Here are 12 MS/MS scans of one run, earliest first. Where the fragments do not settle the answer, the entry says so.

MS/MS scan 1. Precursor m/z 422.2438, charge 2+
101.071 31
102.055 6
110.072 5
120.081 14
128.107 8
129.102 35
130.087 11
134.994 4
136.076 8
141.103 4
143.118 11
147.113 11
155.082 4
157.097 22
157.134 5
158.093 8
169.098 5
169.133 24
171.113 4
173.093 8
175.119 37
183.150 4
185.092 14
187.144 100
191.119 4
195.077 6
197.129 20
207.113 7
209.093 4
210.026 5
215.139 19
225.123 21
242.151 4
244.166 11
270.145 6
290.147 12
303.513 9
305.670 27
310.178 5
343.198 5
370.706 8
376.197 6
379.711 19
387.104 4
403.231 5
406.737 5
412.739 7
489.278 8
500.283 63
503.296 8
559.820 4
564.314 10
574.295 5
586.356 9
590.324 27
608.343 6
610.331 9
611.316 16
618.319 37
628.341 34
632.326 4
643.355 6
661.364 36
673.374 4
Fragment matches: y1 +R (175.119), y2 +D (290.147), y3 +L (403.231), y4 +P (500.283), y5 +Q (628.341), b2 +TI (215.139), b3 +Q (343.198), y1-NH3 (158.093), y5-H2O (610.331), y5-NH3 (611.316), y5-H2O 2+ (305.670), b2-H2O (197.129), a2 (187.144), parent-H2O 2+ (412.739), int. IQ (242.151), imm. Q (101.071)
First choice: TIQPLDR picked at isotope +1
Confidence: secure
Modified residues: none | Formula: C36H63N11O12 | Observed mass: 842.473 Da (M+1 peak)

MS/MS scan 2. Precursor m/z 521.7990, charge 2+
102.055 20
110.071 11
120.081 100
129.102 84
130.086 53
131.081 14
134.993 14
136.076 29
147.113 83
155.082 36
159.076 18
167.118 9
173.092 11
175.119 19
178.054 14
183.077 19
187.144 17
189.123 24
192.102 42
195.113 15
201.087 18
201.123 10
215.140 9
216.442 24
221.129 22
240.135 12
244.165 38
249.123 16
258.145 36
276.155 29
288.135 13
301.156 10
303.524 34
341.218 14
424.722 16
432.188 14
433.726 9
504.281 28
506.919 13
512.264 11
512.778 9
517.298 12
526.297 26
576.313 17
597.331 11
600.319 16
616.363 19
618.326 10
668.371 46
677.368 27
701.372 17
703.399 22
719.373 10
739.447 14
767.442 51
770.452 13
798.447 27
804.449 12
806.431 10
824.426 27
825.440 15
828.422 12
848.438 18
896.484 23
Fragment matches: y1 +K (147.113), y2 +E (276.155), y5 +AAV (517.298), b4 (526.297), b5 +A (597.331), b6 +A (668.371), b7 +V (767.442), b8 +E (896.484), y1-H2O (129.102), y1-NH3 (130.086), y2-H2O (258.145), a7 (739.447), imm. E (102.055)
First choice: (+42.01)-RVLDAAVEK
Confidence: favoured
Observed mass: 1041.583 Da

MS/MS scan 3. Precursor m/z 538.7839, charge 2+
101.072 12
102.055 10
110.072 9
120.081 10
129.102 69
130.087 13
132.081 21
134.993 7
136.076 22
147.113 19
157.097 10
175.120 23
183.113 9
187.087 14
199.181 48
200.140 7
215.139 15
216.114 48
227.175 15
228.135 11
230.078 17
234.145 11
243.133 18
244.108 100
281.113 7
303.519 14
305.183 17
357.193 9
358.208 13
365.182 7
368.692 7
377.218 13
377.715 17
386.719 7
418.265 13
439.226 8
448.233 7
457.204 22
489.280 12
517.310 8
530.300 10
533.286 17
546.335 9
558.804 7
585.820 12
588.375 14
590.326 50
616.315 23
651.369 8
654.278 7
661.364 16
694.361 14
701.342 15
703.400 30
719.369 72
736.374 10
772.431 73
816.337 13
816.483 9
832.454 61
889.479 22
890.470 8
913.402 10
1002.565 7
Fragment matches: y1 +R (175.120), y4 +SQV (489.280), y5 +T (590.326), y6 +E (719.369), y7 +L (832.454), b2 +GW (244.108), b3 +L (357.193), a2 (216.114), imm. Q (101.072), imm. E (102.055)
First choice: GWLETSQVR picked at isotope +1
Confidence: secure
Modified residues: none | Formula: C47H74N14O15 | Observed mass: 1075.553 Da (M+1 peak)

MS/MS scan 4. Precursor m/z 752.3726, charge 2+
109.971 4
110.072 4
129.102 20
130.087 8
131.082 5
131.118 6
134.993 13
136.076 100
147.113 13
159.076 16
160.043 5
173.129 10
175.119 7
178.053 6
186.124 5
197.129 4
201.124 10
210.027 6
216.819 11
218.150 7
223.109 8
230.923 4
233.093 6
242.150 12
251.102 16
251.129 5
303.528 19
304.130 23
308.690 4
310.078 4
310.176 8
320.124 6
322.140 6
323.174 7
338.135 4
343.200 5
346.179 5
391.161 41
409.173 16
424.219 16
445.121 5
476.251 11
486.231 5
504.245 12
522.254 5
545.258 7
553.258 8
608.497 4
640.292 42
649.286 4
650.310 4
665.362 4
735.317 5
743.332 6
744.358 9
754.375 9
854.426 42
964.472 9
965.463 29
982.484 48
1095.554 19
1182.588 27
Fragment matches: no ion series assigned
First choice: none found
Observed mass: 1502.731 Da

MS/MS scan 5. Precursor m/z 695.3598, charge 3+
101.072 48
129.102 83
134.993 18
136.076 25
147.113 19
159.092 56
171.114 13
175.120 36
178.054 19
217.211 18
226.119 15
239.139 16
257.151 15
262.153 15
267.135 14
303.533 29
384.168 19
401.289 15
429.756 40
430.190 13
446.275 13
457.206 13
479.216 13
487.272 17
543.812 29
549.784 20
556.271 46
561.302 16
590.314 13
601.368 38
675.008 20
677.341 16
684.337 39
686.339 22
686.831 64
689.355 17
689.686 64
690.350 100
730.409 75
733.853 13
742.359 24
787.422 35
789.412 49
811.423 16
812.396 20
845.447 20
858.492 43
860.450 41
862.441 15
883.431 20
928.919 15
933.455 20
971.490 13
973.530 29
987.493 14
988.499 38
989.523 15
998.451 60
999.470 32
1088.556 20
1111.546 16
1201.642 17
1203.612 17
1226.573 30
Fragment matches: y1 +R (175.120), y3 +IL (401.289), y5 +AE (601.368), y6 +E (730.409), y7 +K (858.492), y7 2+ (429.756), y8 +D (973.530), y8 2+ (487.272), y9 2+ +L (543.812), y10 +D (1201.642), b3 +(+42.01)-REE (457.206), b4 +V (556.271), b5 +Q (684.337), b6 +Q (812.396), b7 +A (883.431), b8 +D (998.451), b9 +L (1111.546), b10 +D (1226.573), b12 2+ +KE (742.359), y4-NH3 2+ (257.151), b12-NH3 2+ (733.853), parent-H2O 3+ (689.355), parent-NH3 3+ (689.686), imm. Q (101.072)
First choice: (+42.01)-REEVQQADLDKEAEILR
Confidence: favoured
Observed mass: 2083.058 Da

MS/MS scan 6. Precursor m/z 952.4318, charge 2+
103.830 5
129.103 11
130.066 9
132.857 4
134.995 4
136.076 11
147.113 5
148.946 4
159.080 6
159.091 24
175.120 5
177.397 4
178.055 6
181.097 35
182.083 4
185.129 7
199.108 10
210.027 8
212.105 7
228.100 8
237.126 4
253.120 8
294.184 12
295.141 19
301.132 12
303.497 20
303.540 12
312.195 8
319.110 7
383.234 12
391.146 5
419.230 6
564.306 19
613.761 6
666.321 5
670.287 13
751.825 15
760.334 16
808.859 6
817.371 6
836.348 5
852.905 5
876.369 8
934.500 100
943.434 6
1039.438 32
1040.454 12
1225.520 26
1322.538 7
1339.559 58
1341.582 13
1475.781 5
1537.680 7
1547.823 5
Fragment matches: y1 +Y (182.083), y2 +A (253.120), y5 +PTI (564.306), b9 (876.369), b10 +Y (1039.438), b11 +W (1225.520), b12 +N (1339.559), b12 2+ (670.287), b12-NH3 (1322.538), b14-H2O 2+ (760.334), b15-NH3 2+ (817.371), int. PTI-H2O (294.184), int. PTI (312.195), int. PTIA (383.234), int. SDST (391.146), imm. Y (136.076), imm. W (159.091)
First choice: KGDNASDSTYWNPTIAY picked at isotope +1
Confidence: probable
Modified residues: none | Formula: C84H119N21O30 | Observed mass: 1902.849 Da (M+1 peak)

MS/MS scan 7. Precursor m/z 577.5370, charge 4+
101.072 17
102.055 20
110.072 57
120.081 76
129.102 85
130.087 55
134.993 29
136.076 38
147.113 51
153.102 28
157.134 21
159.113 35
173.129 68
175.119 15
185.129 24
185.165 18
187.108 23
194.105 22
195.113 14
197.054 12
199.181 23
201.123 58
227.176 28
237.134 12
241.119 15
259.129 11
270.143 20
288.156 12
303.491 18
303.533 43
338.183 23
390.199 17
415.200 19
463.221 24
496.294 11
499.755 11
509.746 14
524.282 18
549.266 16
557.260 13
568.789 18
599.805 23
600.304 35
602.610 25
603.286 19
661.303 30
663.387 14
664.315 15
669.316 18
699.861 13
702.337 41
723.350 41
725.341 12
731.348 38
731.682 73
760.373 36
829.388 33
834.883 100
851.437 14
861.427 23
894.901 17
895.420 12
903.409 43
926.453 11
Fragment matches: y1 +K (147.113), y3 +NE (390.199), y5 +FW (723.350), y6 +K (851.437), y7 2+ +F (499.755), y9 2+ +EA (599.805), y10 2+ +E (664.315), y13 2+ +PED (834.883), y14 2+ +H (903.409), y14 3+ (602.610), y16 3+ +TV (669.316), y17 3+ +V (702.337), y18 3+ +S (731.348), b2 +LS (201.123), y1-H2O (129.102), y1-NH3 (130.087), y2-NH3 (259.129), y14-NH3 2+ (894.901), a2 (173.129), int. SV-CO (159.113), int. SV (187.108), int. VH (237.134), int. SVT-H2O (270.143), int. SVT (288.156), int. TVH (338.183), imm. E (102.055), imm. H (110.072), imm. F (120.081), y9 2+ iso1 (600.304), y18 3+ iso1 (731.682)
First choice: LSVTVHPEDEEAFKFWNEK picked at isotope +2
Confidence: secure
Modified residues: none | Formula: C106H153N25O33 | Observed mass: 2306.119 Da (M+2 peak)

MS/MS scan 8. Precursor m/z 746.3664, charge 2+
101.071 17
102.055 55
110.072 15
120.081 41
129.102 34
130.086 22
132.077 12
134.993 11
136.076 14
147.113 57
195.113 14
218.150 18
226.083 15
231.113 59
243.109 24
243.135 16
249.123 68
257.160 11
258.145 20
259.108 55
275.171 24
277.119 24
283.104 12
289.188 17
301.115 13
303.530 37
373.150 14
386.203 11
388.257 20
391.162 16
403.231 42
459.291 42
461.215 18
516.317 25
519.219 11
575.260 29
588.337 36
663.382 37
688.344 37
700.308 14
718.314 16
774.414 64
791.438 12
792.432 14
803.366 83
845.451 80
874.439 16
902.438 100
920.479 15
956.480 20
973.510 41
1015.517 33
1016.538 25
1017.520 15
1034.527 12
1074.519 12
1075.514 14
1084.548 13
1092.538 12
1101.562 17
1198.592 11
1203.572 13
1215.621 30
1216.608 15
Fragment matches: y1 +K (147.113), y2 +Q (275.171), y3 +L (388.257), y4 +A (459.291), y5 +E (588.337), y6 +W (774.414), y7 +A (845.451), y8 +Q (973.510), y9 +Q (1101.562), y10 +N (1215.621), b2 +(+42.01)-SF (277.119), b3 +N (391.162), b4 +Q (519.219), b6 +QA (718.314), y1-H2O (129.102), y1-NH3 (130.086), y2-H2O (257.160), y2-NH3 (258.145), y8-NH3 (956.480), y9-NH3 (1084.548), y10-NH3 (1198.592), b2-H2O (259.108), b3-H2O (373.150), b6-H2O (700.308), a1 (102.055), a2 (249.123), int. NQ (243.109), imm. Q (101.071), imm. F (120.081)
First choice: (+42.01)-SFNQQAWEALQK
Confidence: favoured
Observed mass: 1490.718 Da

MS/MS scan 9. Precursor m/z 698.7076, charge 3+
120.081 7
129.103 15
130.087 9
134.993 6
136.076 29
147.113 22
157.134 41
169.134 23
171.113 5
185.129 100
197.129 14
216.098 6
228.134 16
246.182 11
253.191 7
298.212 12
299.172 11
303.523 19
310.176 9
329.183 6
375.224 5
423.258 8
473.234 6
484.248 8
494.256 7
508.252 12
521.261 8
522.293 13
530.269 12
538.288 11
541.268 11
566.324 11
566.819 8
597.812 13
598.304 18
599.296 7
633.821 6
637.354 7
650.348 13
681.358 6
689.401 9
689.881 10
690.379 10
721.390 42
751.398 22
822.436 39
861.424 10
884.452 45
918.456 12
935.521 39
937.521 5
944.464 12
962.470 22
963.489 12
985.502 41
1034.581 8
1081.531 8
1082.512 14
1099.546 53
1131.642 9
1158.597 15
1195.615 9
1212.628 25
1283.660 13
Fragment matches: y1 +K (147.113), y2 +Y (310.176), y3 +L (423.258), y4 +D (538.288), y5 +V (637.354), y6 +N (751.398), y7 +A (822.436), y8 +L (935.521), y9 +V (1034.581), y10 +P (1131.642), y10 2+ (566.324), b2 +LG (171.113), b5 +YQH (599.296), b7 +VY (861.424), b8 +T (962.470), b9 2+ +P (530.269), b10 +V (1158.597), y1-H2O (129.103), y1-NH3 (130.087), y4-NH3 (521.261), b8-H2O (944.464), b8-NH3 2+ (473.234), int. LAN (299.172), imm. Y (136.076)
First choice: LGYQHVYTPVLANVDLYK picked at isotope +1
Confidence: secure
Modified residues: none | Formula: C99H149N23O27 | Observed mass: 2093.101 Da (M+1 peak)

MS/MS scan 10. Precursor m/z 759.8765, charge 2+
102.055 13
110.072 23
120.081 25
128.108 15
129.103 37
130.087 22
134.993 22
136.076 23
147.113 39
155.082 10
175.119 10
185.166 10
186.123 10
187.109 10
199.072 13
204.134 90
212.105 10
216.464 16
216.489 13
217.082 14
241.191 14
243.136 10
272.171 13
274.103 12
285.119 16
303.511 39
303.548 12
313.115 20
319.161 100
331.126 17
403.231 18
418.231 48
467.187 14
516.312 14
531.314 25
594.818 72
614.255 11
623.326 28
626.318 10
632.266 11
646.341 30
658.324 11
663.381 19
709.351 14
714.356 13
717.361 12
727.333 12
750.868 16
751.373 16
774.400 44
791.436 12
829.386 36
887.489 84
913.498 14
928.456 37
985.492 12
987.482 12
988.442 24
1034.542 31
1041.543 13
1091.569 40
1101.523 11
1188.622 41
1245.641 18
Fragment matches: y1 +K (147.113), y2 +G (204.134), y3 +D (319.161), y5 +VL (531.314), y6 +D (646.341), y7 +Q (774.400), y8 +L (887.489), y9 +F (1034.542), y10 +G (1091.569), y11 +P (1188.622), y11 2+ (594.818), y12 +G (1245.641), y12 2+ (623.326), y14 2+ +N(+0.98)G (709.351), b2 +TN(+0.98) (217.082), b3 +G (274.103), b4 +G (331.126), b7 +PGF (632.266), b10 +LQD (988.442), y1-H2O (129.103), y1-NH3 (130.087), y2-H2O (186.123), y2-NH3 (187.109), b2-H2O (199.072), b4-H2O (313.115), b6-H2O (467.187), b7-H2O (614.255), b8-H2O (727.333), parent-H2O 2+ (750.868), int. GP (155.082), int. GGP (212.105), int. PGFLQD (658.324), imm. F (120.081), parent-H2O 2+ iso1 (751.373)
First choice: TN(+0.98)GGPGFLQDVLDGK
Confidence: probable
Modified residues: deamidation on N2 | Formula: C66H103N17O24 | Observed mass: 1517.738 Da

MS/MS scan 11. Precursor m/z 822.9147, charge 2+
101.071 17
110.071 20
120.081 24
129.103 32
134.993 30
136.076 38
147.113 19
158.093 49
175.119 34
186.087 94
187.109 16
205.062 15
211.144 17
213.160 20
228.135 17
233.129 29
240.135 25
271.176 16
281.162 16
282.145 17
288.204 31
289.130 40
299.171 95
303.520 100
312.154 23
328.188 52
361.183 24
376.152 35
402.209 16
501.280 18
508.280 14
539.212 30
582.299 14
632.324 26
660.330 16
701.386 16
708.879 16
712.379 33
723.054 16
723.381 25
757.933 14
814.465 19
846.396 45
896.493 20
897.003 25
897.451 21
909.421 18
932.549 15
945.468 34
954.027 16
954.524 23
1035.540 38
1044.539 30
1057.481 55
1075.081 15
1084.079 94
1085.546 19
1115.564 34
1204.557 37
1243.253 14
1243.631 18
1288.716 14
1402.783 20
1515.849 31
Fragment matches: y1 +R (175.119), y3 +GE (361.183), y6 +LAD (660.330), y8 +GE (846.396), y9 +V (945.468), y10 +V (1044.539), y11 +A (1115.564), y12 +Q (1243.631), y1-NH3 (158.093), b3-H2O (312.154), imm. Q (101.071)
First choice: ESIAQAVVGELADGER picked at isotope +1
Confidence: secure
Modified residues: none | Formula: C68H114N20O27 | Observed mass: 1643.815 Da (M+1 peak)

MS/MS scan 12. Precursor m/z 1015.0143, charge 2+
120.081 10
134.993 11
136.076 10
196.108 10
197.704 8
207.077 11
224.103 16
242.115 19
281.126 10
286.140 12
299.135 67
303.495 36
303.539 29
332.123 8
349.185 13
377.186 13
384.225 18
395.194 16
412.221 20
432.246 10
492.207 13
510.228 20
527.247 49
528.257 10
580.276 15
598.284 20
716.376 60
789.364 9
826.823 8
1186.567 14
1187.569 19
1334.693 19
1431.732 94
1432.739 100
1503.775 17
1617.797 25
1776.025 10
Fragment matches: y4 (432.246), y12 (1334.693), y13 +P (1431.732), y13 2+ (716.376), y15 +DA (1617.797), b2 +(+42.01)-QA (242.115), b3 +G (299.135), b4 +I (412.221), b5 +D (527.247), b6 +A (598.284), b2-H2O (224.103), b3-H2O (281.126), b4-NH3 (395.194), b5-NH3 (510.228), b6-H2O (580.276), a4 (384.225), int. GID (286.140), imm. F (120.081), y13 iso1 (1432.739)
First choice: (+42.01)-QAGIDAPPTTFEDLVADVK
Confidence: outside chance
Observed mass: 2028.014 Da

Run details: The origin of the sample is Cohnella sp. Sample conditions: strain: 56 VKM B-36720; genome: JAZDQE000000000; material: culture supernatant (secretome); extract: in-gel tryptic digest. Digestion of the proteins employed trypsin. Fragmentation: HCD; instrument: Q Exactive HF.